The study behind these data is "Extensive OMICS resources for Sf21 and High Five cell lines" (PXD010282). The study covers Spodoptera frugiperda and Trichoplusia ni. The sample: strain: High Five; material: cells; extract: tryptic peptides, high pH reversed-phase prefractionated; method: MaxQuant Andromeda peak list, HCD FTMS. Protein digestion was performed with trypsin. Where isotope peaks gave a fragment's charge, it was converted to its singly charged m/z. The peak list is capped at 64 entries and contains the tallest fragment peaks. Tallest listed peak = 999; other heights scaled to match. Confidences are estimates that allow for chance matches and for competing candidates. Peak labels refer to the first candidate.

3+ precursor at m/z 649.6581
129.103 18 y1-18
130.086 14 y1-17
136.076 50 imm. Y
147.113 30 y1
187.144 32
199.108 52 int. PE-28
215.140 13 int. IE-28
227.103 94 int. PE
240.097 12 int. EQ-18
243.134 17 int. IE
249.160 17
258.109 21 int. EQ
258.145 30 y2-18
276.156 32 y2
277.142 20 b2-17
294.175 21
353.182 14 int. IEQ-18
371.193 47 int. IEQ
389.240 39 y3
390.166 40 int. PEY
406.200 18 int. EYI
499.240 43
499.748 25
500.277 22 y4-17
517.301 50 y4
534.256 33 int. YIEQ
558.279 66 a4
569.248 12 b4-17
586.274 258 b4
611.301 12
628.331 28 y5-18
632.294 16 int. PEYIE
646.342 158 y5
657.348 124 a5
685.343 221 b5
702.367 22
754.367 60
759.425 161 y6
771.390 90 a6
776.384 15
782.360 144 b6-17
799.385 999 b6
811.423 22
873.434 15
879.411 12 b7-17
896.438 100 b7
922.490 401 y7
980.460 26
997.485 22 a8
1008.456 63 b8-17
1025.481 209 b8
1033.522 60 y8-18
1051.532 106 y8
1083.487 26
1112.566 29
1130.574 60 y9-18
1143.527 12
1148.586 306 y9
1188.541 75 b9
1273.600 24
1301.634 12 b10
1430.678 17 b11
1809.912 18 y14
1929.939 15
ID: HRYEVNPEYIEQLEK
ID confidence: 99%
Modified residues: none
Precursor error: -0.5 ppm
Share of listed intensity explained: 91%
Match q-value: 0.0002
Protein match: CTP synthase (LOC113507725, A0A7E5X1B5)
Position in protein: 481-495
Neutral mass: 1945.952 Da